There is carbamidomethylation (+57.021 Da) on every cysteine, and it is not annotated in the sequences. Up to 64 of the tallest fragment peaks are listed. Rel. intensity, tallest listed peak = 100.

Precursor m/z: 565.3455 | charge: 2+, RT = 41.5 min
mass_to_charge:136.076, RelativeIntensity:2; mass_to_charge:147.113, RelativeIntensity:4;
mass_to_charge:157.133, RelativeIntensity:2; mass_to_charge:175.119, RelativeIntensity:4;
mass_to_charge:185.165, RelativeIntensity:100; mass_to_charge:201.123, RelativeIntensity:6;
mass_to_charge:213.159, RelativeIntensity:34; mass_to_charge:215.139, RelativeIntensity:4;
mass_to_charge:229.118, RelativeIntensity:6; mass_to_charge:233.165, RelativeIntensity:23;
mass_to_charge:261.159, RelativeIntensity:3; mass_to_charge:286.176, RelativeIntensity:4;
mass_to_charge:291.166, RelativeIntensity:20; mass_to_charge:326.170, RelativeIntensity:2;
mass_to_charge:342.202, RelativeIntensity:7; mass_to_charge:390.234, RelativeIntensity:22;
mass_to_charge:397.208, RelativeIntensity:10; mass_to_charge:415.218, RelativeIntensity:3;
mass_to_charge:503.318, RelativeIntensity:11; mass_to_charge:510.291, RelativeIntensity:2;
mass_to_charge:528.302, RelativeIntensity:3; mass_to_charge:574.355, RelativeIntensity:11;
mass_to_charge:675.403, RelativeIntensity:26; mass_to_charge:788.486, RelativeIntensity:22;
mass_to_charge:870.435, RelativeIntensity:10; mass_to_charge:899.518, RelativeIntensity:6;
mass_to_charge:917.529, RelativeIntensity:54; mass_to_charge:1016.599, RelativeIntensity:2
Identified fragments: 147.113 y1 +K, 291.166 y3 +GS, 390.234 y4 +V, 503.318 y5 +L, 574.355 y6 +A, 675.403 y7 +T, 788.486 y8 +L, 917.529 y9 +E, 1016.599 y10 +V, 213.159 b2 +LV, 342.202 b3 +E, 899.518 y9-18, 185.165 a2, 201.123 int VE-28, 215.139 int LT, 229.118 int VE, 286.176 int LTA, 415.218 int ELTA
Ranked matches:
- LVELTALVGSK - 0.99
Calculated mass: 1128.6754 Da
Share of listed intensity explained: 85%
Bonds covered: 9 of 10

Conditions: The protein sample was treated with trypsin for digestion. For these measurements the instrument was Q Exactive HF.